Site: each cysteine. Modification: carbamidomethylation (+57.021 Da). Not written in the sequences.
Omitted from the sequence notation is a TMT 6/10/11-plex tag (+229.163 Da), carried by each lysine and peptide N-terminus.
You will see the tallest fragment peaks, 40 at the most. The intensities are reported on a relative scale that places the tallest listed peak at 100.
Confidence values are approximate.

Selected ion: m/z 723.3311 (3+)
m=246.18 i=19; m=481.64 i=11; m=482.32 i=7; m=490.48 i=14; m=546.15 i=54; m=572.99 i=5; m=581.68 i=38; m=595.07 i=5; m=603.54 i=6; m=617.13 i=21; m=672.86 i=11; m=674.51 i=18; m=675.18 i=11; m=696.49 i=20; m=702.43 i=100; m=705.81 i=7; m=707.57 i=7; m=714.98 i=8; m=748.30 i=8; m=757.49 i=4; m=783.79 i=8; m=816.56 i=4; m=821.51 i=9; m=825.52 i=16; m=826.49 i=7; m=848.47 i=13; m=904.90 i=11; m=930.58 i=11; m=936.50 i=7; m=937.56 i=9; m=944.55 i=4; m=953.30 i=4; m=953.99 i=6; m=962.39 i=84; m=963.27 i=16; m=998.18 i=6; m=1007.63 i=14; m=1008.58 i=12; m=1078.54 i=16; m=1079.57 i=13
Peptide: EYSSEHQAADM[Oxidation]AEIDAR
Confidence in the match: 99%
Share of listed intensity explained: 59%
Bond coverage: 10 of 16
Organism: Homo sapiens
Precursor neutral mass: 2166.971 Da
Order taken from the database: E1-S4, H6-Q7, E13-I14, A16-R17
Assigned peaks: 246.18 (y2+), 546.15 (b7++), 581.68 (b8++), 595.07 (y11-H2O++), 603.54 (y5+), 617.13 (b9++), 674.51 (y6+ or b10++), 696.49 (b4+), 748.30 (b11++), 783.79 (b12++), 821.51 (y7+), 825.52 (b5+), 826.49 (b5+ isotope), 904.90 (b14++), 936.50 (y8+), 944.55 (b6-H2O+), 962.39 (b15++ or b6+), 1007.63 (y9+), 1078.54 (y10+), 1079.57 (y10+ isotope)

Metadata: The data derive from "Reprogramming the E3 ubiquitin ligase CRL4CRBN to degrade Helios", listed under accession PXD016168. Taxon: Homo sapiens. The sample: run type: fraction series; strain: Jurkat; material: cells; health: T-cell acute lymphoblastic leukemia cell line; time: 4 hours; tmt channels: vehicle (DMSO) x3, ALV1 1 µM, ALV2 1 µM; fraction: 21. The digestion used trypsin. These are CID spectra acquired on Orbitrap Fusion Lumos. Fragment masses are of low resolution, good to about 0.5 m/z.